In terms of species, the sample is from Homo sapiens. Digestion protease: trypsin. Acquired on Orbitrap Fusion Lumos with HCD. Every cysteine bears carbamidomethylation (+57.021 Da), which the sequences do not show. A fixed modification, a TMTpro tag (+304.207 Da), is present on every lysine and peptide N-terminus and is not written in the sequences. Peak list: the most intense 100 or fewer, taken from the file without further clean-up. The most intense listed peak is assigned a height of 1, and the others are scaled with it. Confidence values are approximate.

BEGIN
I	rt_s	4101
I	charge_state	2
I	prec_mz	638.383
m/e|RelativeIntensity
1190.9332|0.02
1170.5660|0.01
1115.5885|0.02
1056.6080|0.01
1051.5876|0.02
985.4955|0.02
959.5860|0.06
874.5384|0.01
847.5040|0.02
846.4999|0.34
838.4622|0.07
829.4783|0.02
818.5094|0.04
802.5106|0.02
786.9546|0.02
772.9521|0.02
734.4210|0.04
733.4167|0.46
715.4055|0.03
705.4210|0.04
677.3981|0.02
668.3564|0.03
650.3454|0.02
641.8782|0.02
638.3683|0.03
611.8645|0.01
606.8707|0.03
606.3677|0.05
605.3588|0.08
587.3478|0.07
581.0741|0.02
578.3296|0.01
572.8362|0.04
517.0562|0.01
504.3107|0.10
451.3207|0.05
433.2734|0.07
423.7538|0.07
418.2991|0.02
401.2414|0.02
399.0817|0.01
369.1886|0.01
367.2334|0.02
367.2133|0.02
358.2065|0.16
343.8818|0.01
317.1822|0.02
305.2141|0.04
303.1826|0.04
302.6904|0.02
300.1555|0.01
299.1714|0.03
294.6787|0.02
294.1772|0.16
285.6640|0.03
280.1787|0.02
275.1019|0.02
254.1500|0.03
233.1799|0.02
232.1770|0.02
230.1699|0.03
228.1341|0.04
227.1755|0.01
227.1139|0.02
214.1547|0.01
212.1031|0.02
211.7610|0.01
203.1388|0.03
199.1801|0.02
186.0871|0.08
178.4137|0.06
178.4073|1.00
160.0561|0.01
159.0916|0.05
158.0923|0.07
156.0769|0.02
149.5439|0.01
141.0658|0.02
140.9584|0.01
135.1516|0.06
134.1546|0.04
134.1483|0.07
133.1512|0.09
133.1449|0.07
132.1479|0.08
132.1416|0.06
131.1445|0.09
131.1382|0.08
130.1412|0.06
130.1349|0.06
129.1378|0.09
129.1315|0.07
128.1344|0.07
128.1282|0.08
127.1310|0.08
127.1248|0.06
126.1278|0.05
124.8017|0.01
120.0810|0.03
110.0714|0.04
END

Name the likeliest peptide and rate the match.
QATQLINAL
Match probability: 0.99

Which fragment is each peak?
reporter 126.13, reporter 127.12, reporter 127.13, reporter 128.13, reporter 128.13, reporter 129.13, reporter 129.14, reporter 130.13, reporter 130.14, reporter 131.14, reporter 131.14, reporter 132.14, reporter 132.15, reporter 133.14, reporter 133.15, reporter 134.15, reporter 134.15, reporter 135.15, y2 203.14, y3-H2O 299.17, y3-NH3 300.16, intact tag 305.21, y3 317.18, b1 433.27, b2 504.31, b3-H2O 587.35, b3 605.36, b3 isotope 606.37, a4 705.42, b4-H2O 715.41, b4 733.42, b4 isotope 734.42, a5 818.51, b5-NH3 829.48, b5 846.50, b5 isotope 847.50, b6 959.59, b7-NH3 1056.61